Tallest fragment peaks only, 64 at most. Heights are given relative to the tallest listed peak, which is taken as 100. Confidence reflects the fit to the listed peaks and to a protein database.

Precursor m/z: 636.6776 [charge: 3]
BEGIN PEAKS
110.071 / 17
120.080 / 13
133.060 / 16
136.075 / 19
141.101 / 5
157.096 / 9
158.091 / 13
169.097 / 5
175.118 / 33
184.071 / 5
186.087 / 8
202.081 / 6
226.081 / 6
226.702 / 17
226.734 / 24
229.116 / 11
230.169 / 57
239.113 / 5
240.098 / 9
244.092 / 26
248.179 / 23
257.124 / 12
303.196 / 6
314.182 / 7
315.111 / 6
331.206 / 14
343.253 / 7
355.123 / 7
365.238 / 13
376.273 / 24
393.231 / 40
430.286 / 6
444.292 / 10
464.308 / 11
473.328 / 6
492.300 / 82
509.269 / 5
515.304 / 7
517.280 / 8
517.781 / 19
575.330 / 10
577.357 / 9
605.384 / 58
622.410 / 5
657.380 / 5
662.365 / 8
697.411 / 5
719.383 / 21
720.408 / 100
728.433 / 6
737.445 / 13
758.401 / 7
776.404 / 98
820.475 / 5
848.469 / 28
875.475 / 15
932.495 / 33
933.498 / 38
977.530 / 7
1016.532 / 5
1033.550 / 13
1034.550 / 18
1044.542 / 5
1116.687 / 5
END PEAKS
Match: (tmt)-YVLDQQGVGGSMIGVR
Confidence: confident
Chemical formula: C80[13C]4H139N22[15N]O25S | Cleavages seen: 14 of 15 | Precursor neutral mass: 1907.011 Da | Order not fixed by the main ion series: G14-V15
Peaks accounted for: 720.408: b4+; 776.404: y8+; 492.300: b2+; 605.384: b3+; 230.169: tag ion; 393.231: b1+; 933.498: y10+ iso1; 932.495: y10+; 175.118: y1+; 848.469: b5+; 244.092: int(DQ); 719.383: y7+; 136.075: imm. Y; 875.475: y9+; 331.206: y3+; 1033.550: b7+; 365.238: a1+; 158.091: y1-NH3+; 257.124: int(QQ); 229.116: int(LD); 464.308: a2+; 444.292: y4+; 575.330: y5+; 157.096: int(GV); 662.365: y6+; 186.087: int(QG); 314.182: y3-NH3+; 758.401: y15++; 202.081: int(GGS); 820.475: a5+; 184.071: int(GGS-H2O); 1016.532: b7-NH3+

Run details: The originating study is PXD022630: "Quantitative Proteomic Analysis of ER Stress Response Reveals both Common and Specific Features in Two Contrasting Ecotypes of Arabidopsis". Sample: Arabidopsis thaliana. Protease: trypsin. Note that the data were acquired on Q Exactive with HCD fragmentation.